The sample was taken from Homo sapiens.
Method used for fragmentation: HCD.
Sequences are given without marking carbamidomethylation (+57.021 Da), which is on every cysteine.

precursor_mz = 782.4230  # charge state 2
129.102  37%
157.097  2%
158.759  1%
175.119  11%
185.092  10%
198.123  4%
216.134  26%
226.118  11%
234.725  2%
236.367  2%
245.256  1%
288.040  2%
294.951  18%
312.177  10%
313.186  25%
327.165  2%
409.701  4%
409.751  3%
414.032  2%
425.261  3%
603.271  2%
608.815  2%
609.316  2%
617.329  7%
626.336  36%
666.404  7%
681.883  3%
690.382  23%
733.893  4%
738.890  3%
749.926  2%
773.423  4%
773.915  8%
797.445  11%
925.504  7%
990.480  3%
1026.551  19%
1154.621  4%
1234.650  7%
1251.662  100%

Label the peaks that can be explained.
* 175.119 = y1 +R
* 312.177 = y2 +H
* 425.261 = y3 +I
* 666.404 = y5 +QL
* 797.445 = y6 +M
* 925.504 = y7 +Q
* 1026.551 = y8 +T
* 1251.662 = y10 +PQ
* 626.336 = y10^2
* 690.382 = y11^2 +K
* 733.893 = y12^2 +S
* 185.092 = b2 +PS
* 313.186 = b3 +K
* 617.329 = y10-H2O^2
* 1234.650 = b11-H2O
* 157.097 = a2
* 773.423 = p-H2O^2
* 773.915 = p-NH3^2
* 198.123 = internal-PQ-CO
* 216.134 = internal-SK
* 226.118 = internal-PQ
* 327.165 = internal-PQT

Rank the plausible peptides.
PSKPQTQMQLIHR - 99%

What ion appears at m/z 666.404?
Identity of m/z 666.404: y5 - the last 5 residues (QLIHR), charge 1+.

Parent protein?
Lariat debranching enzyme (DBR1, Q9UK59), residues 350 to 362.

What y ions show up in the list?
y1, y2, y3, y5, y6, y7, y8, y10, y11 and y12.

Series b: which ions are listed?
b2 and b3.